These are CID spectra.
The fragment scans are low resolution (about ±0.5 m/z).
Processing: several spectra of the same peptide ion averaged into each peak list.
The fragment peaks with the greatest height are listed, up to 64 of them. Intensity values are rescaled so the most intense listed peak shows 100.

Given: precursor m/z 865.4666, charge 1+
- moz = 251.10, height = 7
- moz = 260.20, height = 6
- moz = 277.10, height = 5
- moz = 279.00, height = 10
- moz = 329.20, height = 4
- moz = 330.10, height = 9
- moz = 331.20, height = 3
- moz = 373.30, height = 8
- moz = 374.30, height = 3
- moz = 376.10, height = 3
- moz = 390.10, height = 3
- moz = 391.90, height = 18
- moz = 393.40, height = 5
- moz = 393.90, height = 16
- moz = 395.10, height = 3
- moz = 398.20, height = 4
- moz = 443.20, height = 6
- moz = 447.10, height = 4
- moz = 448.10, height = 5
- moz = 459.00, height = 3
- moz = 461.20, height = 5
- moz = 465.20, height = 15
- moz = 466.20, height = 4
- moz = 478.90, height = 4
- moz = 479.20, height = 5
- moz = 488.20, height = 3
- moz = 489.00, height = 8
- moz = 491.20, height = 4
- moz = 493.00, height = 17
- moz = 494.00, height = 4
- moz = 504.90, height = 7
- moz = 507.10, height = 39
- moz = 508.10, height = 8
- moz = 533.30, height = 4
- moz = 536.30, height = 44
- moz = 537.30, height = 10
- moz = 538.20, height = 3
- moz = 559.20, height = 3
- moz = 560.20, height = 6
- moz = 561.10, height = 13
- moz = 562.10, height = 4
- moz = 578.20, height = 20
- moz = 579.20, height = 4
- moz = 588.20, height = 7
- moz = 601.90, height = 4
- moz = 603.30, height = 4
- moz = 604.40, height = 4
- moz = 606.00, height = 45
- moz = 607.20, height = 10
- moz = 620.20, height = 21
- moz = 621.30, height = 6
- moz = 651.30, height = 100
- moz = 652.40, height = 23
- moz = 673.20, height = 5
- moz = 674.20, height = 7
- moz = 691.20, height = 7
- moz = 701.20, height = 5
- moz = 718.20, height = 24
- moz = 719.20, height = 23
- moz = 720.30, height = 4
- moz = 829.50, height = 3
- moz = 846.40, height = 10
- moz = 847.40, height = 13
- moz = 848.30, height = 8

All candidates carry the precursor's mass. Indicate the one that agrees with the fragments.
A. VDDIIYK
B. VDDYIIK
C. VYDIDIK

Select B (VDDYIIK).

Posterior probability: 99%
Peak assignments: y5 (651.30), b5 (606.00), y4 (536.30), y5 13C (652.40), a5 (578.20), b4 (493.00), a4 (465.20), precursor-H2O (847.40), y4 13C (537.30), b3 (330.10), b4 13C (494.00)